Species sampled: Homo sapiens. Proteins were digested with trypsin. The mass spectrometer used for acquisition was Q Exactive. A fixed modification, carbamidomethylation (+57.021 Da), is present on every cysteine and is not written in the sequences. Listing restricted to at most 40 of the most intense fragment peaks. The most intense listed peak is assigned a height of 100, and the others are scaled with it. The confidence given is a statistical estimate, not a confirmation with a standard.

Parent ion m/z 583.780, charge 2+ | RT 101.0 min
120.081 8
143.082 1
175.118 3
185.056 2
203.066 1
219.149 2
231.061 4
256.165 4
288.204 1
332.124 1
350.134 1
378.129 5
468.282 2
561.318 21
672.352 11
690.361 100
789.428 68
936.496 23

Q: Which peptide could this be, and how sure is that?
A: {"DDFVECLLR": 0.99}

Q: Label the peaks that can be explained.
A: {"y1": 175.118, "y2": 288.204, "y4": 561.318, "y5": 690.361, "y6": 789.428, "y7": 936.496, "b2": 231.061, "b3": 378.129, "y5-H2O": 672.352, "a2": 203.066, "a3": 350.134, "immonium F": 120.081}

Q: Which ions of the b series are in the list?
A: b2 and b3.